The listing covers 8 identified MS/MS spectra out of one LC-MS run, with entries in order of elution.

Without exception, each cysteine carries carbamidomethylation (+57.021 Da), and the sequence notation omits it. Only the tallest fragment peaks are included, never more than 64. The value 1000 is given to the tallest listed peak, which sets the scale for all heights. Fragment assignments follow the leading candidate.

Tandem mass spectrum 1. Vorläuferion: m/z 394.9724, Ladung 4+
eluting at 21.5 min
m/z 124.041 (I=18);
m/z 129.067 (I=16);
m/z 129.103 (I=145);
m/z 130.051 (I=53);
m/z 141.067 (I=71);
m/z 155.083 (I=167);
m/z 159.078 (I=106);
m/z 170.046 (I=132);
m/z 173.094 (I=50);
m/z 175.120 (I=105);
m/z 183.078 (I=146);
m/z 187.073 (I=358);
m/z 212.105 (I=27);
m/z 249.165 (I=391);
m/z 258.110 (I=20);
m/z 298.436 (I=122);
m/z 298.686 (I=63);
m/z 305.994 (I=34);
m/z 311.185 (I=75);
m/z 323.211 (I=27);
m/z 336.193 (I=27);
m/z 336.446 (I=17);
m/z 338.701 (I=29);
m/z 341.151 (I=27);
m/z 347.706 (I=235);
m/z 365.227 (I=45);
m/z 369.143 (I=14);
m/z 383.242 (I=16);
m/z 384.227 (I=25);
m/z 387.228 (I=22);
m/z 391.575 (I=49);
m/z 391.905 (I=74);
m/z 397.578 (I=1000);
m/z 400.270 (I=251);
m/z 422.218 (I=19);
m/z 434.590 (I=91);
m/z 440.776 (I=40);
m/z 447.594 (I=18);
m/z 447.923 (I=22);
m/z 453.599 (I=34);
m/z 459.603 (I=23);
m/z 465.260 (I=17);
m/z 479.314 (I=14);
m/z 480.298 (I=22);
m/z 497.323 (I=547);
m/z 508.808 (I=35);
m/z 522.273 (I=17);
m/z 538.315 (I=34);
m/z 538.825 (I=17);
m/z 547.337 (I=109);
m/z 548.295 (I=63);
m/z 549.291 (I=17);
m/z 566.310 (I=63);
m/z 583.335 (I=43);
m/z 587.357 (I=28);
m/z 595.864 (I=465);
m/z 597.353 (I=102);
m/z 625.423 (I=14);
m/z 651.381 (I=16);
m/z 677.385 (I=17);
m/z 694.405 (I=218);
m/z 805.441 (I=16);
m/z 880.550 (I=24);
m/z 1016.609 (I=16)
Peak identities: y1 at 175.12, y3 at 400.27, y4 at 497.32, y4++ at 249.17, y5 at 625.42, y8 at 880.55, y8++ at 440.78, y10++ at 547.34, y10+++ at 365.23, y11++ at 595.86, y11+++ at 397.58, y13+++ at 459.60, b3 at 258.11, y3-NH3 at 383.24, y4-H2O at 479.31, y4-NH3 at 480.30, y10-NH3++ at 538.83, y11-NH3++ at 587.36, y12-H2O++ at 651.38, b2-H2O at 183.08, b4-H2O at 369.14, a2 at 173.09, internal AG at 129.07, internal GT-H2O at 141.07, internal PG at 155.08, internal GT at 159.08, internal GE at 187.07, internal PGR at 311.19, internal KPP at 323.21, internal GEPG at 341.15, internal PGTK at 384.23, internal PGRPG at 465.26, internal PGRPGT at 566.31
Possible identities: {"EAGEPGRPGTKPPKR": 0.99}

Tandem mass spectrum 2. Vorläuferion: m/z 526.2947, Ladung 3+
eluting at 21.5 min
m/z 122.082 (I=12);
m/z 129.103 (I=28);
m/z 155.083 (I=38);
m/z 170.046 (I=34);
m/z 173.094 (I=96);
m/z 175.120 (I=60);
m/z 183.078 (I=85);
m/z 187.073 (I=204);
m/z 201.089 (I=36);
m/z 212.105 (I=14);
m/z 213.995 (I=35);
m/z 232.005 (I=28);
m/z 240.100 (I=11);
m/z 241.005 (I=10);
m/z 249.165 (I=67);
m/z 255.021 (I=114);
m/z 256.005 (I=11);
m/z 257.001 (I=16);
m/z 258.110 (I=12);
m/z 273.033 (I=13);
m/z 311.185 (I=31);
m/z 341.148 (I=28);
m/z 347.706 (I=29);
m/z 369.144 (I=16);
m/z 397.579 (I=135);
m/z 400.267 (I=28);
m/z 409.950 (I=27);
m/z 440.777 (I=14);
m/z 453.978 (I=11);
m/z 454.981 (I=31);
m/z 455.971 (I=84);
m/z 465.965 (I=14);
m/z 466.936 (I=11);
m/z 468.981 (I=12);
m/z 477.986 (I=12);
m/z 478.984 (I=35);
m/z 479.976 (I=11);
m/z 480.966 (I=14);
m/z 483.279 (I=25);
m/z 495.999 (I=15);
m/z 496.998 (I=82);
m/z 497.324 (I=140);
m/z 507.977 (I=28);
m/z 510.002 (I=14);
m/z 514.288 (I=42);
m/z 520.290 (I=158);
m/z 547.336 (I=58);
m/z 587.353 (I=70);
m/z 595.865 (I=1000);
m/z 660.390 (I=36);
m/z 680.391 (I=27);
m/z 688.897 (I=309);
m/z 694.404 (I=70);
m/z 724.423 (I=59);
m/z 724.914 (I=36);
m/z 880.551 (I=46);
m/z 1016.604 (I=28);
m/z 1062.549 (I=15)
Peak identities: y1 at 175.12, y3 at 400.27, y4 at 497.32, y4++ at 249.17, y8 at 880.55, y8++ at 440.78, y10++ at 547.34, y11++ at 595.87, y12++ at 660.39, y13++ at 688.90, y14++ at 724.42, y14+++ at 483.28, b2 at 201.09, b3 at 258.11, y11-NH3++ at 587.35, b2-H2O at 183.08, b3-H2O at 240.10, b4-H2O at 369.14, b11-H2O at 1062.55, a2 at 173.09, parent-H2O+++ at 520.29, internal PG at 155.08, internal GE at 187.07, internal PGR at 311.19, internal GEPG at 341.15
Possible identities: {"EAGEPGRPGTKPPKR": 0.99}

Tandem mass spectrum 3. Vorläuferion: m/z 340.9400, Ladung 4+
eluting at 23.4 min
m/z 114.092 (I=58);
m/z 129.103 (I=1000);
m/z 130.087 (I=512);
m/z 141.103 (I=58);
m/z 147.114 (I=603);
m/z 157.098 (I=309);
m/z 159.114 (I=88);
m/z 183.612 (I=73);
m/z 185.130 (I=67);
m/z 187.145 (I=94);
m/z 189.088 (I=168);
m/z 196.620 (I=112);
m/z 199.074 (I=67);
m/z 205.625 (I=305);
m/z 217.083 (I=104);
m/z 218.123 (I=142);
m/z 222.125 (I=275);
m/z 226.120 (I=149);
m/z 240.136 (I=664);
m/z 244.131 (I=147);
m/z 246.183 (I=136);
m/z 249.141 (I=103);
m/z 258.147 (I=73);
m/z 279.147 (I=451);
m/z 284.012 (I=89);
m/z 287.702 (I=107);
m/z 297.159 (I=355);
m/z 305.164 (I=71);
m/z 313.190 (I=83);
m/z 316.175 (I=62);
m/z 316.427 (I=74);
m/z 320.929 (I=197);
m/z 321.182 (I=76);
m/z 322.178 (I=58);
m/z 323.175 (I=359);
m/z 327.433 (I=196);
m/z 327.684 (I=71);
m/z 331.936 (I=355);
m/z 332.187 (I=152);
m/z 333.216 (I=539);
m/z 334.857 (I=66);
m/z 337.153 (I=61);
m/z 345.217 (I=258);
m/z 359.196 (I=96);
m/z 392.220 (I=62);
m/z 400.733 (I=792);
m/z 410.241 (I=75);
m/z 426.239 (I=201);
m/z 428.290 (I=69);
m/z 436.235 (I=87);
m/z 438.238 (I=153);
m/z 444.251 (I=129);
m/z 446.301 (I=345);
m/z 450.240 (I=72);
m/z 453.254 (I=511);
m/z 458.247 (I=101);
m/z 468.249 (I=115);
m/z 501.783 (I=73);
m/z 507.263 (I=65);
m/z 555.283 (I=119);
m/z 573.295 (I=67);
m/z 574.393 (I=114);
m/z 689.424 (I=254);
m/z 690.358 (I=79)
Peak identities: y1 at 147.11, y2 at 246.18, y3 at 333.22, y4 at 446.30, y5 at 574.39, y5++ at 287.70, y6 at 689.42, y6++ at 345.22, y8++ at 453.25, y9++ at 501.78, y9+++ at 334.86, b2 at 258.15, b3 at 359.20, y1-H2O at 129.10, y1-NH3 at 130.09, y4-H2O at 428.29, y7-H2O++ at 400.73, y8-H2O++ at 444.25, b2-H2O at 240.14, b4-H2O at 438.24, internal SE-CO at 189.09, internal SE-H2O at 199.07, internal SE at 217.08, internal DK at 244.13
Possible identities: {"EKTPSEDKLSVK": 0.99}

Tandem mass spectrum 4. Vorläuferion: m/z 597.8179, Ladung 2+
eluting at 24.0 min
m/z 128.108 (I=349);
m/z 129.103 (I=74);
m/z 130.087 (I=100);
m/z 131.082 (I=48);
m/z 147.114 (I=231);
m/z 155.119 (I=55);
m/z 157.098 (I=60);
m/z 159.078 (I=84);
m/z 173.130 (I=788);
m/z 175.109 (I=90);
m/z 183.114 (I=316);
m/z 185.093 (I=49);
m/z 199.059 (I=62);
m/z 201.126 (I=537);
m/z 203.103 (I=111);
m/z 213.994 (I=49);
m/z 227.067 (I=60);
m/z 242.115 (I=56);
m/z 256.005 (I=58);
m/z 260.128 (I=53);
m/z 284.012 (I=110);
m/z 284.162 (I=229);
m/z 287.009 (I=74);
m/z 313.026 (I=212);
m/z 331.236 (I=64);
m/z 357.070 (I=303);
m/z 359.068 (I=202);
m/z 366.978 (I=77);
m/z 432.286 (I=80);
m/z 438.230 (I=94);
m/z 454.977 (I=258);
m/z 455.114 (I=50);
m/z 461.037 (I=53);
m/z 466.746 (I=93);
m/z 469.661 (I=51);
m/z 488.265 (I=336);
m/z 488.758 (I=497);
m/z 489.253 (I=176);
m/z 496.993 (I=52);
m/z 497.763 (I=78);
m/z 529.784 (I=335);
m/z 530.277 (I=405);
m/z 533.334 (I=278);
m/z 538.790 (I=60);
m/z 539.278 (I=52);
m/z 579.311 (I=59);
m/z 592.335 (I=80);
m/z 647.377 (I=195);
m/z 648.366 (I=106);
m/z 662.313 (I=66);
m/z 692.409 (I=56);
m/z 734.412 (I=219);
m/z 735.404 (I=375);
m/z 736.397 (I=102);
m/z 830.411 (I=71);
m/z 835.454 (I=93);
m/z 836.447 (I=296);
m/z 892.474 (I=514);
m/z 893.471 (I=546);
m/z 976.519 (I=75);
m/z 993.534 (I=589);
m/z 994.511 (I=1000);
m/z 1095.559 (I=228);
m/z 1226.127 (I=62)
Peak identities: y1 at 147.11, y3 at 331.24, y4 at 432.29, y5 at 533.33, y6 at 648.37, y7 at 735.40, y8 at 836.45, y9 at 893.47, y10 at 994.51, y10++ at 497.76, y11 at 1095.56, b2 at 201.13, b7 at 662.31, y1-H2O at 129.10, y1-NH3 at 130.09, y9-H2O++ at 438.23, y10-H2O at 976.52, y10-H2O++ at 488.76, y10-NH3++ at 489.25, y11-H2O++ at 539.28, b2-H2O at 183.11, b3-H2O at 284.16, a2 at 173.13, internal TG-CO at 131.08, internal TG at 159.08, internal TT-CO at 175.11, internal TT-H2O at 185.09, internal TT at 203.10, internal TTG-H2O at 242.12, internal TTG at 260.13
Possible identities: {"VTTGTSN(+0.98)TTAIK": 0.99}

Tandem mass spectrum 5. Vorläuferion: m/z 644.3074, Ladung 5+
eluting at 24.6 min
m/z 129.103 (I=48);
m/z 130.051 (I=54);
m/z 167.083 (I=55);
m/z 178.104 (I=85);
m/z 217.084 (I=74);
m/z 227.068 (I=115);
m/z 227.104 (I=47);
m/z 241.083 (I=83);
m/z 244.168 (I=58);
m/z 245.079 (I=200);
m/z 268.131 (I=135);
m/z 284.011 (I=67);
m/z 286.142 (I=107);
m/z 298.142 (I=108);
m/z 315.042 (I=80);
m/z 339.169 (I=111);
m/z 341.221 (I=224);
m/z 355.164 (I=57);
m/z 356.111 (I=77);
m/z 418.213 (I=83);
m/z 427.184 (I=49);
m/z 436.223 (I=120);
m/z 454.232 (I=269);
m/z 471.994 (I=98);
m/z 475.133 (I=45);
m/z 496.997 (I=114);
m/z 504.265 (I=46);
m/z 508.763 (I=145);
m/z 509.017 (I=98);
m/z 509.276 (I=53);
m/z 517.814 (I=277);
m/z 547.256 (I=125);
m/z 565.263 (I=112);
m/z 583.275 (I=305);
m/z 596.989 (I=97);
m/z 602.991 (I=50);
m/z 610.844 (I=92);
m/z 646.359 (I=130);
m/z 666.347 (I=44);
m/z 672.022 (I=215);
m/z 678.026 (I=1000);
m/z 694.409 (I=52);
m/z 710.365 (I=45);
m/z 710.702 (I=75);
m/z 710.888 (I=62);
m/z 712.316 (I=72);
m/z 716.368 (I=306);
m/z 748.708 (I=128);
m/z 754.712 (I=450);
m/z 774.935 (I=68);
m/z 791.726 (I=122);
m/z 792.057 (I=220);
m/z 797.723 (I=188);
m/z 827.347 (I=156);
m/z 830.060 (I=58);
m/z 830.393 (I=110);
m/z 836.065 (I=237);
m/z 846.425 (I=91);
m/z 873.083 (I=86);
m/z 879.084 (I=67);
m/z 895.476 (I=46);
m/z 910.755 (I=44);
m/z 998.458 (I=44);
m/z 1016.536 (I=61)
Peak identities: y2 at 244.17, y3 at 341.22, y10++ at 517.81, y12++ at 610.84, y13++ at 646.36, y14++ at 710.89, y15++ at 774.94, y19++ at 1016.54, y19+++ at 678.03, y20+++ at 716.37, y21+++ at 754.71, y22+++ at 797.72, y23+++ at 836.07, y24+++ at 879.08, b3 at 286.14, b5 at 454.23, b6 at 583.28, b7 at 712.32, b8 at 827.35, y1-H2O at 129.10, b2-H2O at 167.08, b3-H2O at 268.13, b5-H2O at 436.22, b6-H2O at 565.26, internal ED-CO at 217.08, internal ED-H2O at 227.07, internal PE at 227.10, internal ED at 245.08, internal PAE at 298.14, internal PEQ at 355.16, internal PAEE at 427.18, internal DEDD at 475.13
Possible identities: {"PSTPAEEDEDDPEQEKEAGEPGRPGTKPPK": 0.99}

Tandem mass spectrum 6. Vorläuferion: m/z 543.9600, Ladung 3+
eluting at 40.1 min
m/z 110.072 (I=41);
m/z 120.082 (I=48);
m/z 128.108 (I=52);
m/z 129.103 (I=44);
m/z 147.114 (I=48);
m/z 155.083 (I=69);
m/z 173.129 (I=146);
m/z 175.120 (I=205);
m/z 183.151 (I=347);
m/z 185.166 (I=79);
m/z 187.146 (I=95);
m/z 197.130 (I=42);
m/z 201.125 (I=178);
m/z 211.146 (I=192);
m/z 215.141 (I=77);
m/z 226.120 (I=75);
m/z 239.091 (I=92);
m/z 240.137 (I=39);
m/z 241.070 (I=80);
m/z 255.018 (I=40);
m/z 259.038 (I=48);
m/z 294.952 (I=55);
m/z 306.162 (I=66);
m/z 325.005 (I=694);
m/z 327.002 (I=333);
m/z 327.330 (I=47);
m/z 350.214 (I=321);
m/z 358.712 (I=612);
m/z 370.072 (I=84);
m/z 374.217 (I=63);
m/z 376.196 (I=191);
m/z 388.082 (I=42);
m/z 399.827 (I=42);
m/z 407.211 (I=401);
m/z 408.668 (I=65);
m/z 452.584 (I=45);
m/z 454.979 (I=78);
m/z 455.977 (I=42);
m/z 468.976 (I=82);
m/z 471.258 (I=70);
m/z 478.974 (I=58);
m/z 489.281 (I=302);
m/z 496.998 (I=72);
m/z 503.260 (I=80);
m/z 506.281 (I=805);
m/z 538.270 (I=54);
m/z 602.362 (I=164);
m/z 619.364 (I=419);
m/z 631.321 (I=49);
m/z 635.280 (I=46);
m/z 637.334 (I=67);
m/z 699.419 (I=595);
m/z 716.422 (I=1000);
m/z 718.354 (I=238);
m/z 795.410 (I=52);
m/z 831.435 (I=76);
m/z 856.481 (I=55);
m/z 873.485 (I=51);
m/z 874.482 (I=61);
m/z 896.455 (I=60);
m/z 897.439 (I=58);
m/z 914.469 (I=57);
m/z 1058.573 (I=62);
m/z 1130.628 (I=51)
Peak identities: y1 at 175.12, y2 at 306.16, y3 at 407.21, y4 at 506.28, y5 at 619.36, y6 at 716.42, y6++ at 358.71, y8 at 874.48, b2 at 201.13, b10 at 914.47, y8-H2O at 856.48, y10-H2O at 1058.57, b3-H2O at 240.14, b7-H2O at 637.33, b9-H2O at 795.41, b10-H2O at 896.46, b10-NH3 at 897.44, a2 at 173.13, internal GP at 155.08, internal PL-CO at 183.15, internal PL at 211.15, internal PQ at 226.12
Possible identities: {"VTGPQATTGTPLVTMR": 0.90}

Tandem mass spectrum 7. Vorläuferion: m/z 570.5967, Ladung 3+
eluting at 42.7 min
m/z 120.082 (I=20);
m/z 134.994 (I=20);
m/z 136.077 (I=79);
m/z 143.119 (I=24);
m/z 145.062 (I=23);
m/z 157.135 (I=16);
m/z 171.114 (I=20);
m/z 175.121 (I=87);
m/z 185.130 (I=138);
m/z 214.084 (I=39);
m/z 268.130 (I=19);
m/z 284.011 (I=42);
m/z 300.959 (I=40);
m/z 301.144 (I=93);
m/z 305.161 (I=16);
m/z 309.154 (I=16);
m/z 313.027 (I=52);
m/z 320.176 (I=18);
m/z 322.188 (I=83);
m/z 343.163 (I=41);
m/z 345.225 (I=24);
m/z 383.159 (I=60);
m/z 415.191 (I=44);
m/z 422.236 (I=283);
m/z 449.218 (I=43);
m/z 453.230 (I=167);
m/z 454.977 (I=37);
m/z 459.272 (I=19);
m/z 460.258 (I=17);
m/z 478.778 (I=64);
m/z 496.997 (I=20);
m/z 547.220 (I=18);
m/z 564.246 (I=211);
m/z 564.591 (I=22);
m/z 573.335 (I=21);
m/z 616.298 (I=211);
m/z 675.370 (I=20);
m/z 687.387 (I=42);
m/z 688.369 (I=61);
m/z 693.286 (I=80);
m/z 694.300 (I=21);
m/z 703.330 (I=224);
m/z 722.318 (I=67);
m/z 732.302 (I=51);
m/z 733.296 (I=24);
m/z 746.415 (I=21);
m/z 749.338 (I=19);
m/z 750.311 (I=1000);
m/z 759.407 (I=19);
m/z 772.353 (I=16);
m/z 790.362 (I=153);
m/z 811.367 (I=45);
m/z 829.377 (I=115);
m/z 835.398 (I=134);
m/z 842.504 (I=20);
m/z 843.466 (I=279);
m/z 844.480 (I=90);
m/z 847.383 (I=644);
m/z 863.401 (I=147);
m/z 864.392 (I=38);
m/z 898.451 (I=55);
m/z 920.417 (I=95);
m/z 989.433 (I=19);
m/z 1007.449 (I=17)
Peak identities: y1 at 175.12, y2 at 322.19, y3 at 453.23, y4 at 616.30, y5 at 703.33, y6 at 790.36, y7 at 847.38, b2 at 320.18, b3 at 449.22, b4 at 564.25, b5 at 693.29, b6 at 750.31, b7 at 863.40, b8 at 920.42, b9 at 1007.45, y2-NH3 at 305.16, y5-H2O++ at 343.16, y6-H2O at 772.35, y7-H2O at 829.38, y7-H2O++ at 415.19, b4-NH3 at 547.22, b6-H2O at 732.30, b6-NH3 at 733.30, b9-H2O at 989.43, a6 at 722.32, a7 at 835.40, parent-H2O+++ at 564.59, internal GI-CO at 143.12, internal GS at 145.06, internal GI at 171.11, imm F at 120.08, imm Y at 136.08
Possible identities: {"RYEDEGIGSSYMFR": 0.99}

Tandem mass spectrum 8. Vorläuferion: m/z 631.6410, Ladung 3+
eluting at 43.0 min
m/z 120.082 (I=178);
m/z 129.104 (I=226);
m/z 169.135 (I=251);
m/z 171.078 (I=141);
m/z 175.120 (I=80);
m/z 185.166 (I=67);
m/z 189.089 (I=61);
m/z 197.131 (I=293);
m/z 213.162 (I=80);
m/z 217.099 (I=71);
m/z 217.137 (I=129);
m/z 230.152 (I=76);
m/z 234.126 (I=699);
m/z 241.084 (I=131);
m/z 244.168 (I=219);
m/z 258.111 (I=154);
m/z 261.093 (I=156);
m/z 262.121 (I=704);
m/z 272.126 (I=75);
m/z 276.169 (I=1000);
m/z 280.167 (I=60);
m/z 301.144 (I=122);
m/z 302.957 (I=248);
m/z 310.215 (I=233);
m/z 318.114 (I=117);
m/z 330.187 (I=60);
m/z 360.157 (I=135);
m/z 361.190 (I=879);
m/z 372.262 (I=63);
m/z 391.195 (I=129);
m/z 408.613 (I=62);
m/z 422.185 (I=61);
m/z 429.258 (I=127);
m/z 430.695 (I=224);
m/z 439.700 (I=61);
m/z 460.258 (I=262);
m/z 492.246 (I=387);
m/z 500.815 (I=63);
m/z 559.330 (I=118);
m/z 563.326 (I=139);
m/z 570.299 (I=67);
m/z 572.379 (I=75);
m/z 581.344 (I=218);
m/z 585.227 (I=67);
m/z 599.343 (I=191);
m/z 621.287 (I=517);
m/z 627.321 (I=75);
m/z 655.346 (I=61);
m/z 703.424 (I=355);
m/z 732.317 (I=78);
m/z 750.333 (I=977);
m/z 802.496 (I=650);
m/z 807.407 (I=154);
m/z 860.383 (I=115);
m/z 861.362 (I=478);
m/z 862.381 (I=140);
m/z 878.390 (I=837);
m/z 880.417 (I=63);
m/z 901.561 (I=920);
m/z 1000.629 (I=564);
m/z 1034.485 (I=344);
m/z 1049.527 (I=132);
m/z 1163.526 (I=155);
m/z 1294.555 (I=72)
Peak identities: y1 at 175.12, y2 at 276.17, y3 at 391.20, y4 at 492.25, y5 at 621.29, y6 at 750.33, y7 at 878.39, y7++ at 439.70, y9 at 1034.49, y10 at 1163.53, y11 at 1294.56, b2 at 189.09, b6 at 599.34, y6-H2O at 732.32, y7-H2O at 860.38, y7-NH3 at 861.36, y7-H2O++ at 430.70, b2-H2O at 171.08, b3-H2O at 272.13, internal PVI at 310.22, internal MEG at 318.11, internal PVIME at 570.30, internal PVIMEG at 627.32
Possible identities: {"TSTPVIMEGVQEETDTR": 0.99}

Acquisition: The sample was sourced from Homo sapiens. The protease used was trypsin. Fragmentation = HCD.